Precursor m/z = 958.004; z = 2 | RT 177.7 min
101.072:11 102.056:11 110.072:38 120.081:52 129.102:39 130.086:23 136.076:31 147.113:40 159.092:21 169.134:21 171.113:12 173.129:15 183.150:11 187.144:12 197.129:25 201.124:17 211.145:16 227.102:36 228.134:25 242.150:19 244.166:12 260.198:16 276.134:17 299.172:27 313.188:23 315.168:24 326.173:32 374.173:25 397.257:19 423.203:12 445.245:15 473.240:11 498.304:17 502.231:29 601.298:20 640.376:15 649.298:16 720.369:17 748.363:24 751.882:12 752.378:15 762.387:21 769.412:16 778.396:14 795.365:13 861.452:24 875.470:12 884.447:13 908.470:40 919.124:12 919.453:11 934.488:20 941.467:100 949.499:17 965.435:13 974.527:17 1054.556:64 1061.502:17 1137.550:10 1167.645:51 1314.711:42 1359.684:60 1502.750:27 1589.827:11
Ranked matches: {"VPEFQFLIGDEAATHLK": "firm"}
Mods: none; Calculated monoisotopic mass: 1913.9887 Da; Explained intensity: 67%; Bond coverage: 15 of 16; Source protein: Mannose-6-phosphate isomerase (MPI, P34949); Location: 164-180; Taxon: Homo sapiens; Precursor neutral mass: 1913.993 Da
Marked peaks: y1 147.113, y2 260.198, y3 397.257, y4 498.304, y6 640.376, y7 769.412, y8 884.447, y9 941.467, y10 1054.556, y11 1167.645, y12 1314.711, y14 1589.827, y16²⁺ 908.470, b2 197.129, b3 326.173, b4 473.240, b5 601.298, b6 748.363, b7 861.452, b8 974.527, y1-H2O 129.102, y1-NH3 130.086, a2 169.134, a4 445.245, a6 720.369, parent-NH3²⁺ 949.499, IG internal 171.113, PE internal 227.102, FQ internal 276.134, PEF internal 374.173, FQF internal 423.203, PEFQ internal 502.231, PEFQF internal 649.298, PEFQFL internal 762.387, imm(Q) 101.072, imm(E) 102.056, imm(H) 110.072, imm(F) 120.081

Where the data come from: Species of origin: Homo sapiens. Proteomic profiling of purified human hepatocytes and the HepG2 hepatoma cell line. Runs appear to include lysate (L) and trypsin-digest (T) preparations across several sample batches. The digest was prepared with trypsin. Fragmentation = HCD.